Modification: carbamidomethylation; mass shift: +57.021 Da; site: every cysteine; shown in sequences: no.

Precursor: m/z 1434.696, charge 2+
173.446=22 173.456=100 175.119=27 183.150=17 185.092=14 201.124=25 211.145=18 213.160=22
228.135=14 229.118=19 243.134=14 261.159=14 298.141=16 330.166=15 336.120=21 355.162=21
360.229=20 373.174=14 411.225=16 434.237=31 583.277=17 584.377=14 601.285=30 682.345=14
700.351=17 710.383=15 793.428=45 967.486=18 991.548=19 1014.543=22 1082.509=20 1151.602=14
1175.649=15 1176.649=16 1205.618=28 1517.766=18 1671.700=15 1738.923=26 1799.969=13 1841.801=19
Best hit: VGDTVEVLITGLSEEEDDQEYITASR [fairly confident]
Mods: none
Explained intensity: 32%
Bonds covered: 10 of 25
Protein match: 4-hydroxy-3-methylbut-2-enyl diphosphate reductase (ispH, D5RFQ6)
Measured neutral mass: 2867.377 Da
Order taken from the database: V1-T4, V5-E6, L8-T10, G11-L12, S13-D17, Q19-E20, Y21-I22, T23-S25
Annotation:
173.446=22 [?] 173.456=100 [?] 175.119=27 [y1] 183.150=17 [?] 185.092=14 [?] 201.124=25 [?] 211.145=18 [?] 213.160=22 [?]
228.135=14 [?] 229.118=19 [?] 243.134=14 [?] 261.159=14 [?] 298.141=16 [?] 330.166=15 [internal-TVE] 336.120=21 [?] 355.162=21 [b4-H2O]
360.229=20 [?] 373.174=14 [b4] 411.225=16 [?] 434.237=31 [y4] 583.277=17 [b6-H2O] 584.377=14 [?] 601.285=30 [b6] 682.345=14 [b7-H2O]
700.351=17 [b7] 710.383=15 [y6] 793.428=45 [?] 967.486=18 [y8] 991.548=19 [?] 1014.543=22 [?] 1082.509=20 [y9] 1151.602=14 [?]
1175.649=15 [?] 1176.649=16 [?] 1205.618=28 [?] 1517.766=18 [?] 1671.700=15 [y14] 1738.923=26 [?] 1799.969=13 [?] 1841.801=19 [y16]

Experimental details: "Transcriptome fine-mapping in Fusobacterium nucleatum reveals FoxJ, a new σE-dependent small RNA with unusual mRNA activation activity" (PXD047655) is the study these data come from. Derived from Fusobacterium nucleatum subsp. nucleatum ATCC 23726. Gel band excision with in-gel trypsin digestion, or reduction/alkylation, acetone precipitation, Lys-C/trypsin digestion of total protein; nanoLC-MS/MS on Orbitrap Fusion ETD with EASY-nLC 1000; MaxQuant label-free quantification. Recorded for this sample: strain: ATCC 23726; material: cells; genome: NZ_CP028109.1. Protein cleavage by trypsin. Which instrument and fragmentation? Orbitrap Fusion and HCD.